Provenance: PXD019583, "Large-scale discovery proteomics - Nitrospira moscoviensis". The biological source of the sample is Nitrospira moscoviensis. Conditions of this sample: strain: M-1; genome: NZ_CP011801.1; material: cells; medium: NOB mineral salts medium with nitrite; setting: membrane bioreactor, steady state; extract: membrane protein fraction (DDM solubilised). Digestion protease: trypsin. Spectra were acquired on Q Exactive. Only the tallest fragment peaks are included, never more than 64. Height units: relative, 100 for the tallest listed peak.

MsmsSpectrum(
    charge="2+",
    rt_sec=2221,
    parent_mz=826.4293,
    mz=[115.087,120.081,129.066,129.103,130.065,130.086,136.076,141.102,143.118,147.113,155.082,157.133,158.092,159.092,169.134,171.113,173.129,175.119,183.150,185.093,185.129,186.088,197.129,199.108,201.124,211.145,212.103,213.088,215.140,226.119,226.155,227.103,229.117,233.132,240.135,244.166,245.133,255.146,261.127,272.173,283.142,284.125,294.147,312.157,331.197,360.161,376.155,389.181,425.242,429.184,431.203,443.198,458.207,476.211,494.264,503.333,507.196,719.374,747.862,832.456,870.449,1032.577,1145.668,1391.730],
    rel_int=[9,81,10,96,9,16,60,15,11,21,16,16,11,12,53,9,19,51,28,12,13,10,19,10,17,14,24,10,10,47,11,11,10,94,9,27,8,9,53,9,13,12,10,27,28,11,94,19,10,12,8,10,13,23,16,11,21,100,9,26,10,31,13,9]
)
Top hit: M[Oxidation]IDMLSLLPQYSPK
Probability correct: 0.98
Modified residues: oxidation on M1 | Monoisotopic mass: 1650.8361 Da | Precursor mass error: +4.8 ppm | Intensity explained: 65% | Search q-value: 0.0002 | Source protein: DNA-directed RNA polymerase subunit omega (rpoZ, A0A0K2GC18) | Location: 1-14 | Protein's organism: Nitrospira moscoviensis
Fragment ions: 129.103 is y1-H2O, 130.086 is y1-NH3, 136.076 is imm(Y), 147.113 is y1, 173.129 is internal LS-CO, 183.150 is internal LP-CO, 185.093 is internal SP, 197.129 is b2-CH4SO, 201.124 is internal LS, 211.145 is internal LP, 226.119 is internal PQ, 226.155 is y2-H2O, 229.117 is internal ID, 233.132 is a2, 244.166 is y2, 245.133 is internal ML, 261.127 is b2, 312.157 is b3-CH4SO, 331.197 is y3, 360.161 is internal IDM, 376.155 is b3, 389.181 is internal PQY, 443.198 is b4-CH4SO, 476.211 is internal PQYS, 494.264 is y4, 507.196 is b4, 719.374 is y6, 832.456 is y7, 1032.577 is y9, 1145.668 is y10, 1391.730 is y12